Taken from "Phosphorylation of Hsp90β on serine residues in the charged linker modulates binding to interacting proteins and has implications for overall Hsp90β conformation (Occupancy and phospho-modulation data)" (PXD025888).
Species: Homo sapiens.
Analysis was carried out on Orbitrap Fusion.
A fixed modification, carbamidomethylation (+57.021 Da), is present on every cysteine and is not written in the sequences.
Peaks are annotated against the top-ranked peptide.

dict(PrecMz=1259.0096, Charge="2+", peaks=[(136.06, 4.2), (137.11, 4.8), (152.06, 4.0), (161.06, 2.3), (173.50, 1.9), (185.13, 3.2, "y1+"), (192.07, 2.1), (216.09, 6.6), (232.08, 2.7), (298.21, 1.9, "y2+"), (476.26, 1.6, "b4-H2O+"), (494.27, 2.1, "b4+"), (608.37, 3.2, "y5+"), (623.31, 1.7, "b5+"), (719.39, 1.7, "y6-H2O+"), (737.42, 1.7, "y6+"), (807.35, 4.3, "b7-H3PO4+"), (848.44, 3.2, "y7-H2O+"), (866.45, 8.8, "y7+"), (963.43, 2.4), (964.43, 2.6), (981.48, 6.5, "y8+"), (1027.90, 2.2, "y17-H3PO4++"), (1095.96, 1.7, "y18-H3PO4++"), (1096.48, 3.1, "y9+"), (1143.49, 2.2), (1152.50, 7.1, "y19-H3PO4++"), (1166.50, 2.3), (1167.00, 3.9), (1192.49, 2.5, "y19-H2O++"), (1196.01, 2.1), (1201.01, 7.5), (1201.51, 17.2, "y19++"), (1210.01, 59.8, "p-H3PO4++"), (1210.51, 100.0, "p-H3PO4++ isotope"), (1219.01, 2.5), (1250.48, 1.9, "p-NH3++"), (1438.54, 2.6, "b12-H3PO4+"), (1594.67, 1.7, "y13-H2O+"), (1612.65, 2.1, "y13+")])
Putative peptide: DIK[Label:13C(6)15N(2)]EES[Phospho]DEEEEDDEESGR[Label:13C(6)15N(4)]LR[Label:13C(6)15N(4)], 0.99
Elemental formula: C76[13C]18H150N17[15N]10O50P | Monoisotopic mass: 2516.0070 Da | Mass error: -0.9 ppm | Share of listed intensity explained: 82% | Bond coverage: 11 of 19 | Source protein: RNA-binding protein 33 (RBM33, Q96EV2) | Position in protein: 200-219 | Protein's organism: Homo sapiens | Order not shown by the fragments: I2-E4, S6-D7, S16-R18